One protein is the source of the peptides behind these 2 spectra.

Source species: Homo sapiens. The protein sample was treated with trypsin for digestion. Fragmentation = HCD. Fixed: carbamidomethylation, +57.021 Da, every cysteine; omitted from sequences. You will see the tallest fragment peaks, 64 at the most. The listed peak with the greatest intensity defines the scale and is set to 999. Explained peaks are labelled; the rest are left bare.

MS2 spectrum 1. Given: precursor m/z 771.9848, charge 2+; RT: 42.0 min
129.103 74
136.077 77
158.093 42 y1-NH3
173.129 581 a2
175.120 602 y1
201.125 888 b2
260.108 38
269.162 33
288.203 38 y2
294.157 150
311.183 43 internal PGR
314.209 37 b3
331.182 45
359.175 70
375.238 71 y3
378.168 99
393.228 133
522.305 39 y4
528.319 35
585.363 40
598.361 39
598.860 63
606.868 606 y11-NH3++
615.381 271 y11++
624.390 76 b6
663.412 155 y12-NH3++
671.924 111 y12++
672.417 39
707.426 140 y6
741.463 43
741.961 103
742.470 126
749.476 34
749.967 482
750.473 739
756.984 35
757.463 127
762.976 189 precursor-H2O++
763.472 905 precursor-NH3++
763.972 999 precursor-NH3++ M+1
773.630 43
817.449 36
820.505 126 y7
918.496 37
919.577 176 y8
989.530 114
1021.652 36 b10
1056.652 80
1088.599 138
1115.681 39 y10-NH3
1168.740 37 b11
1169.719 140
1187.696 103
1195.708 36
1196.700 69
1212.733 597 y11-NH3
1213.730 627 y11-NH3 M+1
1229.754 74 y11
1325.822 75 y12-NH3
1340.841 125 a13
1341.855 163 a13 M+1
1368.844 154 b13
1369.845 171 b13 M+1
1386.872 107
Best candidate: TVIPGRVIGKFSIR - 99%

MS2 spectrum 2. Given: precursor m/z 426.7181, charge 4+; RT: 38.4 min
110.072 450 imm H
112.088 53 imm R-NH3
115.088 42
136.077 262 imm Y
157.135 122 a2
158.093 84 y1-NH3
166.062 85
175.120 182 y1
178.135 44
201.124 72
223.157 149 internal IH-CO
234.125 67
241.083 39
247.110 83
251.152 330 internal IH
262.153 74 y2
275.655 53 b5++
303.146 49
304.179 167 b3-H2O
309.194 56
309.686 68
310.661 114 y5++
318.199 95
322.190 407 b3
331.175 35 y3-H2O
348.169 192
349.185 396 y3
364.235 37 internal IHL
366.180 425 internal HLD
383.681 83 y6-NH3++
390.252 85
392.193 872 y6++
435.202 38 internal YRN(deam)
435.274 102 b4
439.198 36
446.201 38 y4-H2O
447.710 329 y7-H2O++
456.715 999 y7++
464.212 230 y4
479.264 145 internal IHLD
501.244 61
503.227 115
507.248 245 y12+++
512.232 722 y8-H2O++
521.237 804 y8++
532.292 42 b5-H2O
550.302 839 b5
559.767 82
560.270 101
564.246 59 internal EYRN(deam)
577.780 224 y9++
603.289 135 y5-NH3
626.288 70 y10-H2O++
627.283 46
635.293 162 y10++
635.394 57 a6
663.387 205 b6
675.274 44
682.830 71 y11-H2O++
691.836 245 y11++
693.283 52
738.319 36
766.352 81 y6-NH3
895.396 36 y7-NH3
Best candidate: AIHLDLEEYRN(deam)SSR - 99%

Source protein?
Beta-Ala-His dipeptidase (CNDP1, Q96KN2).

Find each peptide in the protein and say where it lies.
AIHLDLEEYRNSSR (312-325), TVIPGRVIGKFSIR (363-376).

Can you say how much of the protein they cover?
Sequence coverage is 6% (28 of 507 residues).